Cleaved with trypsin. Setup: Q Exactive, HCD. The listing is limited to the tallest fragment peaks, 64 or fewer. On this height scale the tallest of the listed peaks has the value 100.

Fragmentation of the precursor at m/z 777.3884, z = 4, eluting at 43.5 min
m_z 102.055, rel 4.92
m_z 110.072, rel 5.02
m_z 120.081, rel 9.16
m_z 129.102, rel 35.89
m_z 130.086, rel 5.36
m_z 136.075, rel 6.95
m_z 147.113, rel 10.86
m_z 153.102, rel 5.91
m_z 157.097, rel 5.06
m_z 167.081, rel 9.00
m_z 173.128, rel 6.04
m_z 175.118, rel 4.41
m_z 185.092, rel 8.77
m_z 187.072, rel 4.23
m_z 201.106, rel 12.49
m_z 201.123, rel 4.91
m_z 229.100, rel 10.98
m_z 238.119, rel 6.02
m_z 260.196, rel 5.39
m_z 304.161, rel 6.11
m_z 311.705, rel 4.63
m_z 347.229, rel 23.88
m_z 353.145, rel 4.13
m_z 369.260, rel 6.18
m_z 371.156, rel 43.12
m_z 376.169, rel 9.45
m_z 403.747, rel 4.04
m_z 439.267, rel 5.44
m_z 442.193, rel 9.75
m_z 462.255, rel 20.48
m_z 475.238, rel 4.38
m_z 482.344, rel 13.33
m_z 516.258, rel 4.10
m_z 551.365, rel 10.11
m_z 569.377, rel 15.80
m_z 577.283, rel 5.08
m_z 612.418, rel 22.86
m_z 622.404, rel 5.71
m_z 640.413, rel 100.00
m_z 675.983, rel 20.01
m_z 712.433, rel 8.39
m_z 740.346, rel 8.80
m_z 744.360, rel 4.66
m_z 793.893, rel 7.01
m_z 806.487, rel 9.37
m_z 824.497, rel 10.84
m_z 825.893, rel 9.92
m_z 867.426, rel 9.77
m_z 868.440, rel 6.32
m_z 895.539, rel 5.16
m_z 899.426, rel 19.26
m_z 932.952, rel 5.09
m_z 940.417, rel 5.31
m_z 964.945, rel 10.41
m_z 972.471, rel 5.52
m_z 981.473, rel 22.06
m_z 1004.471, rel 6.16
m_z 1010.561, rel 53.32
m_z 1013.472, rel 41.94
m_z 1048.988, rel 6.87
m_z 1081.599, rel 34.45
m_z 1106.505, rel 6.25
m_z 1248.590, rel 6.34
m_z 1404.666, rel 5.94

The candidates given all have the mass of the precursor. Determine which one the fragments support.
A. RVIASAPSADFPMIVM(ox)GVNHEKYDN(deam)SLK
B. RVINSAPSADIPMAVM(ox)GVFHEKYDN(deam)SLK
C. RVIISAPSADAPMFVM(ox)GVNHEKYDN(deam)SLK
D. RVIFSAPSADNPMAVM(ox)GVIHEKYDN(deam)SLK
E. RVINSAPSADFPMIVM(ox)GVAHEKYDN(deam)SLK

C
In terms of matched b and y ions, the counts are 11 for A, 8 for B, 24 for C, 8 for D and 8 for E.

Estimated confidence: 98%
Labelled peaks:
  147.113 y1
  260.196 y2
  347.229 y3
  462.255 y4
  577.283 y5
  740.346 y6
  868.440 y7
  1248.590 y10
  1404.666 y12
  825.893 y14++
  899.426 y15++
  964.945 y16++
  1013.472 y17++
  675.983 y17+++
  1048.988 y18++
  1106.505 y19++
  369.260 b3
  482.344 b4
  569.377 b5
  640.413 b6
  824.497 b8
  895.539 b9
  1010.561 b10
  1081.599 b11
  129.102 y1-H2O
  130.086 y1-NH3
  793.893 y14-CH4SO++
  867.426 y15-CH4SO++
  932.952 y16-CH4SO++
  981.473 y17-CH4SO++
  1004.471 y17-H2O++
  120.081 b2-NH3++
  551.365 b5-H2O
  622.404 b6-H2O
  311.705 b6-H2O++
  806.487 b8-H2O
  403.747 b8-H2O++
  439.267 b9-H2O++
  612.418 a6
  157.097 internal-GV
  167.081 internal-PS-H2O
  173.128 internal-IS-CO
  185.092 internal-PS
  187.072 internal-AD
  201.106 internal-PM-CO
  201.123 internal-IS
  229.100 internal-PM
  371.156 internal-PSAD
  376.169 internal-PMF
  442.193 internal-PSADA
  475.238 internal-PMFV
  102.055 immonium E
  110.072 immonium H
  136.075 immonium Y